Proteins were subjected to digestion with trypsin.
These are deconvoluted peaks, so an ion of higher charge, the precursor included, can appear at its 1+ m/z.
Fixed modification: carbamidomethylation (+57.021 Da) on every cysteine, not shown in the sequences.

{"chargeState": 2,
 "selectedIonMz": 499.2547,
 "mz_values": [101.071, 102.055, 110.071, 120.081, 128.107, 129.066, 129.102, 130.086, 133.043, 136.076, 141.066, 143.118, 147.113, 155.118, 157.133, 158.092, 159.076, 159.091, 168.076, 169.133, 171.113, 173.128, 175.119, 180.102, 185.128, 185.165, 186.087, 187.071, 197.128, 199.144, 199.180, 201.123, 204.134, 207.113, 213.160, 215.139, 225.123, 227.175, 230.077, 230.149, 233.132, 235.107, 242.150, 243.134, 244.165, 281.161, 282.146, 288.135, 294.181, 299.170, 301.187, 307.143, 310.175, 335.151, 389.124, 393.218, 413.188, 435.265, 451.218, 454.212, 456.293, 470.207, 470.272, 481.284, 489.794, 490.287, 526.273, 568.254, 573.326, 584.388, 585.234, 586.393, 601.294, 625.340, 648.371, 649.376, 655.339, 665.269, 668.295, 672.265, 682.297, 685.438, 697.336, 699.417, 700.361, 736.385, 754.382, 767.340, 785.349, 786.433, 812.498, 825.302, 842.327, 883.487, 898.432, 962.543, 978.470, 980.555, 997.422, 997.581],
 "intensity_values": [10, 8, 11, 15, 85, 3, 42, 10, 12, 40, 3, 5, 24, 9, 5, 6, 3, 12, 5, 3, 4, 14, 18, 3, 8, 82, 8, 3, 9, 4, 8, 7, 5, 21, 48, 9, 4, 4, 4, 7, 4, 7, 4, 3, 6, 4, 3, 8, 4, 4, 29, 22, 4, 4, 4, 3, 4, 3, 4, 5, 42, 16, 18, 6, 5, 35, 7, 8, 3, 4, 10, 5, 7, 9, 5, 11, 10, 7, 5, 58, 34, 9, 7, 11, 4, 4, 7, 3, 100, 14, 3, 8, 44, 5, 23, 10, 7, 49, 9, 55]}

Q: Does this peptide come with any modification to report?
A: None to report.

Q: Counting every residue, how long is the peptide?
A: It contains 8 residues.

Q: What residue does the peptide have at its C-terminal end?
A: Lysine (K)

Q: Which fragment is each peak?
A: 785.349 is y6, 185.165 is a2, 672.265 is y5, 213.160 is b2, 129.102 is y1-H2O, 136.076 is Y immonium, 147.113 is y1, 898.432 is y7, 307.143 is y2, 470.207 is y3, 133.043 is C(cam) immonium, 585.234 is y4, 130.086 is y1-NH3, 767.340 is y6-H2O

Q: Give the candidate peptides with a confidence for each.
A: VLISDYCK (99%)

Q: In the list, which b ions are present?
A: b2.